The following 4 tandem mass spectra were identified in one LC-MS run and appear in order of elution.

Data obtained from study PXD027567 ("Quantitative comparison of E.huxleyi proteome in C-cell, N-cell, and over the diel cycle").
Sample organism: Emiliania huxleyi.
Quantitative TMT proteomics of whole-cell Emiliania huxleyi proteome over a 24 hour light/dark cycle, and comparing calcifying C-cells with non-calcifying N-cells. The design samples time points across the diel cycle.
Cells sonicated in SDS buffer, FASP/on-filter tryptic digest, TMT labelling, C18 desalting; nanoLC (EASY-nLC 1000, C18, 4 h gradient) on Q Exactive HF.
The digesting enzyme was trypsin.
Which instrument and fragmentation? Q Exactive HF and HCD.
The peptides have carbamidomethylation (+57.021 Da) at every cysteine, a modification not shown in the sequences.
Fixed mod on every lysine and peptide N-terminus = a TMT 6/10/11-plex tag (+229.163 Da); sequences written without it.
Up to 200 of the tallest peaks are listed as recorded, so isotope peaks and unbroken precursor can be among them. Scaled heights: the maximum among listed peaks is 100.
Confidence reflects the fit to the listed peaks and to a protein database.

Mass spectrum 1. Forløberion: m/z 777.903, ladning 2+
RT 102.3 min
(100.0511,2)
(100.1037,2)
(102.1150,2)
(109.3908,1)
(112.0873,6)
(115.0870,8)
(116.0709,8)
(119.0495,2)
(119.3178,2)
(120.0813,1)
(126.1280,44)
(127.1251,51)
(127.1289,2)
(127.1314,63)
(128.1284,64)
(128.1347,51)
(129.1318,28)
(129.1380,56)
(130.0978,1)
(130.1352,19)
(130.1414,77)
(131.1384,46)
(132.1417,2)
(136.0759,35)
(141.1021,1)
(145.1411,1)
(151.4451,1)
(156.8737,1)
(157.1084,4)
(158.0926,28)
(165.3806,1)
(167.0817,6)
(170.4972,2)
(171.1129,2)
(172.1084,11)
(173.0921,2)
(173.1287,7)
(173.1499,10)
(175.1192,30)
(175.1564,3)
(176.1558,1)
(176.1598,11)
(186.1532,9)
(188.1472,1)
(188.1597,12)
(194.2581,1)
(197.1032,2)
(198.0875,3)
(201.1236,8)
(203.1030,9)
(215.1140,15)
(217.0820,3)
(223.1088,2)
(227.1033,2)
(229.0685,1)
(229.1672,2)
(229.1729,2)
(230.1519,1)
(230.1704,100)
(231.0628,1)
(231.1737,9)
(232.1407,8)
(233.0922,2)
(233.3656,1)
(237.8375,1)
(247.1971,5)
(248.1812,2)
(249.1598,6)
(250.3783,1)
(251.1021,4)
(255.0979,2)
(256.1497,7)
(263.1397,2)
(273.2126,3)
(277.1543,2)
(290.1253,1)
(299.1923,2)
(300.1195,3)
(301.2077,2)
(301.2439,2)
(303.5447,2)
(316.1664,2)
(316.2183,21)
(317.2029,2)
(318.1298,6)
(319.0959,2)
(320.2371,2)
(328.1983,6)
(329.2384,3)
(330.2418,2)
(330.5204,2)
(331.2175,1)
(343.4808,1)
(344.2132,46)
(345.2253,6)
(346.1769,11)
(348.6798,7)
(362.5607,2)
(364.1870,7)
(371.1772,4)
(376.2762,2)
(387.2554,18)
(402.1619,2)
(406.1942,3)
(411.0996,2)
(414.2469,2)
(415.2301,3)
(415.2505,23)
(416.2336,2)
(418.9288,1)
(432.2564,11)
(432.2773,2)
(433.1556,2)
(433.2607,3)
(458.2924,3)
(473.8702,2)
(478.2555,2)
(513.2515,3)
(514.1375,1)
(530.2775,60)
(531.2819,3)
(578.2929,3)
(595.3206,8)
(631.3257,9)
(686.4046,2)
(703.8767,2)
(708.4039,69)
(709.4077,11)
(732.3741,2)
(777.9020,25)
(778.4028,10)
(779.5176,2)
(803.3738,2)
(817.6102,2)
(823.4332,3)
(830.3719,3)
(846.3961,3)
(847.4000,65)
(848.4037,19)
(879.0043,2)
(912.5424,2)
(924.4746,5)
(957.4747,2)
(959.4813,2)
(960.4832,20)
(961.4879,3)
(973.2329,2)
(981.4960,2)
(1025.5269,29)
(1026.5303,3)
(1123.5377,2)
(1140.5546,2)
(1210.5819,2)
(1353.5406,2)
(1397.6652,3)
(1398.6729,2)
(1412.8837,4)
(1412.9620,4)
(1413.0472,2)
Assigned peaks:
175.1192 y1
232.1407 y2
345.2253 y3
432.2564 y4
595.3206 y5
708.4039 y6
823.4332 y7
924.4746 y8
1025.5269 y9
1140.5546 y10
344.2132 b1
415.2505 b2
530.2775 b3
631.3257 b4
732.3741 b5
847.4000 b6
960.4832 b7
1123.5377 b8
1210.5819 b9
157.1084 y1-H2O
158.0926 y1-NH3
215.1140 y2-NH3
328.1983 y3-NH3
414.2469 y4-H2O
415.2301 y4-NH3
578.2929 y5-NH3
513.2515 b3-NH3
830.3719 b6-NH3
316.2183 a1
387.2554 a2
777.9020 precursor++
171.1129 internal LG
173.1287 internal SL-CO
201.1236 internal SL
203.1030 internal TT
217.0820 internal DT
223.1088 internal YS-CO
233.0922 internal YS-H2O
249.1598 internal IY-CO
251.1021 internal YS
277.1543 internal IY
300.1195 internal DTT-H2O
318.1298 internal DTT
346.1769 internal IYS-H2O
364.1870 internal IYS
433.1556 internal DTTD
112.0873 Imm-R-NH3
136.0759 Imm-Y
230.1704 tag ion
126.1280 tag reporter
127.1251 tag reporter
127.1289 tag reporter
127.1314 tag reporter
128.1284 tag reporter
128.1347 tag reporter
129.1318 tag reporter
129.1380 tag reporter
130.1352 tag reporter
130.1414 tag reporter
131.1384 tag reporter
132.1417 tag reporter isotope
231.1737 tag ion isotope
433.2607 y4 isotope
531.2819 b3 isotope
709.4077 y6 isotope
778.4028 precursor++ isotope
848.4037 b6 isotope
961.4879 b7 isotope
1026.5303 y9 isotope
Proposed sequence: NADTTDIYSLGR, high

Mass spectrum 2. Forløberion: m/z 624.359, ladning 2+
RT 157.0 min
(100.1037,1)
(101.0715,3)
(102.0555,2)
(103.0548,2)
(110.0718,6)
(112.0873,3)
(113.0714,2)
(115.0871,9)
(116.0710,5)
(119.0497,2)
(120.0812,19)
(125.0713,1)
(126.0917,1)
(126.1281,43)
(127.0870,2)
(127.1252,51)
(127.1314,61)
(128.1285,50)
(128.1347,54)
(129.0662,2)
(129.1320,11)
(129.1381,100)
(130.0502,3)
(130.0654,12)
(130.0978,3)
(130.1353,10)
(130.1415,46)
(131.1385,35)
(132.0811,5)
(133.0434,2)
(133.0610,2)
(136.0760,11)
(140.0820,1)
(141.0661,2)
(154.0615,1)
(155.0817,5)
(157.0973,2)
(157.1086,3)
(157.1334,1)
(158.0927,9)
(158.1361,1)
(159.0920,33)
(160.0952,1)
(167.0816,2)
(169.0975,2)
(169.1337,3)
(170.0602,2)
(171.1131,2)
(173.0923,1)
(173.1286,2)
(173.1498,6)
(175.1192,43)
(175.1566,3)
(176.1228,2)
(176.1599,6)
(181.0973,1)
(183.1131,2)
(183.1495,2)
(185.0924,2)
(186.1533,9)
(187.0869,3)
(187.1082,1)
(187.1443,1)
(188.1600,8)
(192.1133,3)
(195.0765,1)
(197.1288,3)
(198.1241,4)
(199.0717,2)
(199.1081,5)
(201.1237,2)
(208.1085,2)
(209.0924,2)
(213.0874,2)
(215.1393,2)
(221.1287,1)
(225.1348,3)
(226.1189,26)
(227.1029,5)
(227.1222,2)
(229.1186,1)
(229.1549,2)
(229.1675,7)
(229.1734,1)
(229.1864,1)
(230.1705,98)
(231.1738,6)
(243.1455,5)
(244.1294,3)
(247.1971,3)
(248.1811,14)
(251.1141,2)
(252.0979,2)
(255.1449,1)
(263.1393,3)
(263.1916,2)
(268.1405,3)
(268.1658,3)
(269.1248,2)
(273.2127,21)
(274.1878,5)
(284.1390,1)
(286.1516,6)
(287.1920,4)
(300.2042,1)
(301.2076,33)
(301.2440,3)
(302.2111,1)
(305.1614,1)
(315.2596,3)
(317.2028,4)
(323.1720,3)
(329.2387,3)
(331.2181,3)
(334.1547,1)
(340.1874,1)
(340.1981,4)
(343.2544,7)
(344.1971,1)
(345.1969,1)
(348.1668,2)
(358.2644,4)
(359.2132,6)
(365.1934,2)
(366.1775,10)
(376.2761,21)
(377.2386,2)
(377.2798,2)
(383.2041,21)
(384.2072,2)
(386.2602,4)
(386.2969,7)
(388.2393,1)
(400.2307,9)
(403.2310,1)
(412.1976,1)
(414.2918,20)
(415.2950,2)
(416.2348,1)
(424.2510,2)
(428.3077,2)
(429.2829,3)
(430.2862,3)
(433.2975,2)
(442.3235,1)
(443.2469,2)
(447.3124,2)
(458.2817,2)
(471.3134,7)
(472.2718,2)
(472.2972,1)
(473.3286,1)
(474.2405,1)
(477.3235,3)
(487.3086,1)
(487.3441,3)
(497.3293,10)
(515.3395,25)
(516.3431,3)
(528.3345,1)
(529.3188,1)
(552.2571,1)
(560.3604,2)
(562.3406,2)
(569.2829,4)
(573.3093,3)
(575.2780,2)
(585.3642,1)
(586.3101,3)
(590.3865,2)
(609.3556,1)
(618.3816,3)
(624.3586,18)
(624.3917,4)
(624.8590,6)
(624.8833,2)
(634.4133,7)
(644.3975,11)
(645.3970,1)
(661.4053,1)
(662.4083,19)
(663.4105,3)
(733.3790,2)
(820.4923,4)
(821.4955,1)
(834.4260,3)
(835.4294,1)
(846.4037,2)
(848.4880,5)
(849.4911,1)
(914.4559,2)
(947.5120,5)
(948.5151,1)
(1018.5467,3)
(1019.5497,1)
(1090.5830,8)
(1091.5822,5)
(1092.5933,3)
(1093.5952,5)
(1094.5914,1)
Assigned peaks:
175.1192 y1
400.2307 y3
586.3101 y4
733.3790 y5
834.4260 y6
947.5120 y7
301.2076 b1
414.2918 b2
515.3395 b3
662.4083 b4
848.4880 b5
157.1086 y1-H2O
158.0927 y1-NH3
286.1516 y2-NH3
383.2041 y3-NH3
569.2829 y4-NH3
497.3293 b3-H2O
644.3975 b4-H2O
273.2127 a1
386.2969 a2
487.3441 a3
634.4133 a4
820.4923 a5
624.3586 precursor++
187.1443 internal LT-CO
197.1288 internal LT-H2O
198.1241 internal PQ-CO
215.1393 internal LT
226.1189 internal PQ
284.1390 internal WP
334.1547 internal FW
412.1976 internal WPQ
101.0715 Imm-Q
112.0873 Imm-R-NH3
120.0812 Imm-F
159.0920 Imm-W
230.1705 tag ion
126.1281 tag reporter
127.1252 tag reporter
127.1314 tag reporter
128.1285 tag reporter
128.1347 tag reporter
129.1320 tag reporter
129.1381 tag reporter
130.1353 tag reporter
130.1415 tag reporter
131.1385 tag reporter
160.0952 Imm-W isotope
176.1228 y1 isotope
227.1222 internal PQ isotope
231.1738 tag ion isotope
302.2111 b1 isotope
384.2072 y3-NH3 isotope
415.2950 b2 isotope
516.3431 b3 isotope
624.8590 precursor++ isotope
645.3970 b4-H2O isotope
663.4105 b4 isotope
821.4955 a5 isotope
835.4294 y6 isotope
849.4911 b5 isotope
948.5151 y7 isotope
Proposed sequence: ALTFWPQR, high

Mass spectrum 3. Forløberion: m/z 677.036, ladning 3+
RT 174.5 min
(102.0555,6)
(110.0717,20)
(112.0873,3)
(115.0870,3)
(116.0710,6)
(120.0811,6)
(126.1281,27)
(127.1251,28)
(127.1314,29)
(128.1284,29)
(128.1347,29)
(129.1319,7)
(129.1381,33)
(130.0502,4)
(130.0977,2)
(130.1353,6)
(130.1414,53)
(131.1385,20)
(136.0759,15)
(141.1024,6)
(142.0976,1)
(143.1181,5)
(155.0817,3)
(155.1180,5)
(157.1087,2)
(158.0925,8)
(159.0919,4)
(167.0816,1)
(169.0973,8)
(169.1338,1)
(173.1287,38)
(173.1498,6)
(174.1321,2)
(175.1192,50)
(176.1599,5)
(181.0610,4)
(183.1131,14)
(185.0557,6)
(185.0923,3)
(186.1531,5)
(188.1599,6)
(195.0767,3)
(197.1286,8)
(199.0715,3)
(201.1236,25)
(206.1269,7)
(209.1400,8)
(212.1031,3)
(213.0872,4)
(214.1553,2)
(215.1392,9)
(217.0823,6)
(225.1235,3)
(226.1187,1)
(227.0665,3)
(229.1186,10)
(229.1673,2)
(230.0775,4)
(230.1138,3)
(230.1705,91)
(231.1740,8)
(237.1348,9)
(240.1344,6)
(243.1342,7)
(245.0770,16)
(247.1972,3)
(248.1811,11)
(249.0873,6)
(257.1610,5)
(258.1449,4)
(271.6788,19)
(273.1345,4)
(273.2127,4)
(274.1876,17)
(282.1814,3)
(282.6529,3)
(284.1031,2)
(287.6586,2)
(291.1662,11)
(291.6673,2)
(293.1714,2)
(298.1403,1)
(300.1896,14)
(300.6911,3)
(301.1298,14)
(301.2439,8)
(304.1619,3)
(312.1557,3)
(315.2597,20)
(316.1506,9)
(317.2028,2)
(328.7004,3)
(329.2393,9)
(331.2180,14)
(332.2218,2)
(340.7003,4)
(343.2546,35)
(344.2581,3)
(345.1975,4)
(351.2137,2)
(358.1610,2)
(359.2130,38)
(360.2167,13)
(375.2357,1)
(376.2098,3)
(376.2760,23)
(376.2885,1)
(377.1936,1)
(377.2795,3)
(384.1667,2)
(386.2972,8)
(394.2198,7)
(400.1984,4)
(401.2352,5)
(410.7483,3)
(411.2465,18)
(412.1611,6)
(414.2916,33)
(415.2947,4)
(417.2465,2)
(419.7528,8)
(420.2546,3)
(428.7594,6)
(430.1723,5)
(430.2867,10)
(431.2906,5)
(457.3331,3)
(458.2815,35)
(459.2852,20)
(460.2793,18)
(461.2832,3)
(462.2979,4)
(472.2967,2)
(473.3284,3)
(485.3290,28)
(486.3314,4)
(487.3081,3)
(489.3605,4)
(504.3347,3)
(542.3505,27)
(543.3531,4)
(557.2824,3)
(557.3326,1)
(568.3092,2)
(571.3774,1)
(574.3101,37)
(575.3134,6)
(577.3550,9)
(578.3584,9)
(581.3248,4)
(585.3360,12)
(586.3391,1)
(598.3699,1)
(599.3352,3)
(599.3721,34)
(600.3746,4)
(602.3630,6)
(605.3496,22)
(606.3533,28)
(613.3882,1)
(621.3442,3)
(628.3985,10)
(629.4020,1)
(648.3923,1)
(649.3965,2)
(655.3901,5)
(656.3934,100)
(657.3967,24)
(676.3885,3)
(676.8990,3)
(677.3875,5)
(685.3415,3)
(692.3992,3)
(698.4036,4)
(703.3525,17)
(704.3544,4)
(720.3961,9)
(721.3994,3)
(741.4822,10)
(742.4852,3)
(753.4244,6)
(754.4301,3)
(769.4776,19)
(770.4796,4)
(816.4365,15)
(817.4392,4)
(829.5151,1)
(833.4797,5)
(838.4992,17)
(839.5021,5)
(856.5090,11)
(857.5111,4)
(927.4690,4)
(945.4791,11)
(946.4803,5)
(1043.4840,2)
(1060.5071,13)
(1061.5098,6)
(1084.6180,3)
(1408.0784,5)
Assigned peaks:
175.1192 y1
274.1876 y2
411.2465 y3
206.1269 y3++
574.3101 y4
287.6586 y4++
703.3525 y5
816.4365 y6
945.4791 y7
1060.5071 y8
343.2546 b1
414.2916 b2
485.3290 b3
542.3505 b4
599.3721 b5
656.3934 b6
769.4776 b7
856.5090 b8
1084.6180 b10
157.1087 y1-H2O
158.0925 y1-NH3
257.1610 y2-NH3
394.2198 y3-NH3
557.2824 y4-NH3
685.3415 y5-H2O
927.4690 y7-H2O
1043.4840 y8-NH3
838.4992 b8-H2O
315.2597 a1
386.2972 a2
457.3331 a3
571.3774 a5
628.3985 a6
741.4822 a7
173.1287 internal LS-CO
183.1131 internal LS-H2O
201.1236 internal LS
209.1400 internal HV-CO
215.1392 internal EL-CO
217.0823 internal DE-CO
225.1235 internal EL-H2O
227.0665 internal DE-H2O
229.1186 internal LD
237.1348 internal HV
240.1344 internal GLS-H2O
243.1342 internal EL
245.0770 internal DE
258.1449 internal GLS
273.1345 internal YH-CO
298.1403 internal SLD-H2O
301.1298 internal YH
316.1506 internal SLD
358.1610 internal LDE
400.1984 internal YHV
412.1611 internal EYH-H2O
430.1723 internal EYH
102.0555 Imm-E
110.0717 Imm-H
112.0873 Imm-R-NH3
136.0759 Imm-Y
230.1705 tag ion
126.1281 tag reporter
127.1251 tag reporter
127.1314 tag reporter
128.1284 tag reporter
128.1347 tag reporter
129.1319 tag reporter
129.1381 tag reporter
130.1353 tag reporter
130.1414 tag reporter
131.1385 tag reporter
174.1321 internal LS-CO isotope
231.1740 tag ion isotope
344.2581 b1 isotope
415.2947 b2 isotope
486.3314 b3 isotope
543.3531 b4 isotope
575.3134 y4 isotope
600.3746 b5 isotope
629.4020 a6 isotope
657.3967 b6 isotope
704.3544 y5 isotope
742.4852 a7 isotope
770.4796 b7 isotope
817.4392 y6 isotope
839.5021 b8-H2O isotope
857.5111 b8 isotope
946.4803 y7 isotope
1061.5098 y8 isotope
Proposed sequence: LAAGGGLSLDELEYHVR, high

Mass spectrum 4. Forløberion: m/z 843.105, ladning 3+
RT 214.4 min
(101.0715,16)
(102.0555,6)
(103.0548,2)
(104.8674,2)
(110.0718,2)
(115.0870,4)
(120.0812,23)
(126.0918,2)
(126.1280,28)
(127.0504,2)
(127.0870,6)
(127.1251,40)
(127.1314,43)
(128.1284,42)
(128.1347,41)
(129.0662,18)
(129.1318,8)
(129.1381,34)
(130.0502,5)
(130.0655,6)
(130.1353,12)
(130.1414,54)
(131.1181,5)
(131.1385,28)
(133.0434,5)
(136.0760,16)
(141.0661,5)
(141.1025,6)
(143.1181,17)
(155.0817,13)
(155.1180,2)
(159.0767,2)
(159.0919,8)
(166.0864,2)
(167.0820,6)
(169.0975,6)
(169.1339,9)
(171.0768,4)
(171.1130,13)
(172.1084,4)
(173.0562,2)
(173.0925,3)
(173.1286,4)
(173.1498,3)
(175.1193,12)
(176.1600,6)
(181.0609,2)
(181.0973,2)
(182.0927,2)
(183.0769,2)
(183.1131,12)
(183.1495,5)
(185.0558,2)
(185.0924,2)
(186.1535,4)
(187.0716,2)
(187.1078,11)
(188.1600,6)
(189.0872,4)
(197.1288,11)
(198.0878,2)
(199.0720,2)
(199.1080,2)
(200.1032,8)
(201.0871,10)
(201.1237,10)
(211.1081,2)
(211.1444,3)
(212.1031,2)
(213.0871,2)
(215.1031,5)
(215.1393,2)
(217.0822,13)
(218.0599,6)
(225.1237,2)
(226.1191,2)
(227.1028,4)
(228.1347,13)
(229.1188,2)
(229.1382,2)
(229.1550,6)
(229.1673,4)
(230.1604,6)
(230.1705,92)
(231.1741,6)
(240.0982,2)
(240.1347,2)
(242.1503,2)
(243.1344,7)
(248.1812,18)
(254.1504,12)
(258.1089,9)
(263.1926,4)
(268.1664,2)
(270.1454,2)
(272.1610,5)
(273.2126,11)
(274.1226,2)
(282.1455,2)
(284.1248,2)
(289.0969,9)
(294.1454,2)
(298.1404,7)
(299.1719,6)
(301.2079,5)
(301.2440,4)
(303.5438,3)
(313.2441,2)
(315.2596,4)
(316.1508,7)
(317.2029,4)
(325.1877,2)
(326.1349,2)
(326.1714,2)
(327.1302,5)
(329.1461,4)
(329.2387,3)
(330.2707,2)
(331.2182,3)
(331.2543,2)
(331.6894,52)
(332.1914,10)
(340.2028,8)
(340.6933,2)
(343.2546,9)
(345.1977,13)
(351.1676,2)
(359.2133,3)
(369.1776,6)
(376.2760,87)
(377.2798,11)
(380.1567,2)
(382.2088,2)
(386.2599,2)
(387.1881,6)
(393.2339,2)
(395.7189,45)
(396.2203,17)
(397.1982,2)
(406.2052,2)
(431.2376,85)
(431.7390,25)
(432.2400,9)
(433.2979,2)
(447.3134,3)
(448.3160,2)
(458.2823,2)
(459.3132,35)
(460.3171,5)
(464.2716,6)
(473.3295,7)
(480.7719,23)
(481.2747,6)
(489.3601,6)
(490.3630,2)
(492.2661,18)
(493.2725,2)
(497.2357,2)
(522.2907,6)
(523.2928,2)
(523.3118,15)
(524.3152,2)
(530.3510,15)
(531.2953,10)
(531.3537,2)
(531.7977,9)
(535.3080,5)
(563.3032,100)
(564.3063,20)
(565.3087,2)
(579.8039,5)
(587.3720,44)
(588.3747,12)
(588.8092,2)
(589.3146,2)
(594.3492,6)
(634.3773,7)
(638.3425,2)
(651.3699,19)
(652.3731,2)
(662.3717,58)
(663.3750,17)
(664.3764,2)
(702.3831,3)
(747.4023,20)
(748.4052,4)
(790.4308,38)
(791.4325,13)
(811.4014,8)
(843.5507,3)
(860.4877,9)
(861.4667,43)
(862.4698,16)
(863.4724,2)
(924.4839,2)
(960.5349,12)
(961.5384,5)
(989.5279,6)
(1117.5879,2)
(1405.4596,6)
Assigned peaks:
376.2760 y1
523.3118 y2
594.3492 y3
651.3699 y4
811.4014 y5
406.2052 y5++
924.4839 y6
345.1977 b1
492.2661 b2
563.3032 b3
662.3717 b4
790.4308 b5
861.4667 b6
960.5349 b7
459.3132 y2-CH4SO
530.3510 y3-CH4SO
587.3720 y4-CH4SO
747.4023 y5-CH4SO
860.4877 y6-CH4SO
989.5279 y7-CH4SO
1117.5879 y9-CH4SO
317.2029 a1
464.2716 a2
535.3080 a3
634.3773 a4
200.1032 internal AGA
228.1347 internal VAG
240.0982 internal GAE-H2O
254.1504 internal AVT-H2O
258.1089 internal GAE
272.1610 internal AVT
289.0969 internal CGA
298.1404 internal VTD-H2O
299.1719 internal AVQ
316.1508 internal VTD
329.1461 internal AGAE
387.1881 internal AVTD
101.0715 Imm-Q
102.0555 Imm-E
120.0812 Imm-F
133.0434 Imm-C(cam)
230.1705 tag ion
126.1280 tag reporter
127.1251 tag reporter
127.1314 tag reporter
128.1284 tag reporter
128.1347 tag reporter
129.1318 tag reporter
129.1381 tag reporter
130.1353 tag reporter
130.1414 tag reporter
131.1385 tag reporter
229.1382 internal VAG isotope
231.1741 tag ion isotope
377.2798 y1 isotope
460.3171 y2-CH4SO isotope
493.2725 b2 isotope
524.3152 y2 isotope
531.3537 y3-CH4SO isotope
564.3063 b3 isotope
565.3087 b3 2nd isotope
588.3747 y4-CH4SO isotope
652.3731 y4 isotope
663.3750 b4 isotope
664.3764 b4 2nd isotope
748.4052 y5-CH4SO isotope
791.4325 b5 isotope
862.4698 b6 isotope
863.4724 b6 2nd isotope
961.5384 b7 isotope
Proposed sequence: DFAVQAVTDVAGAELCGAM[Oxidation]K, high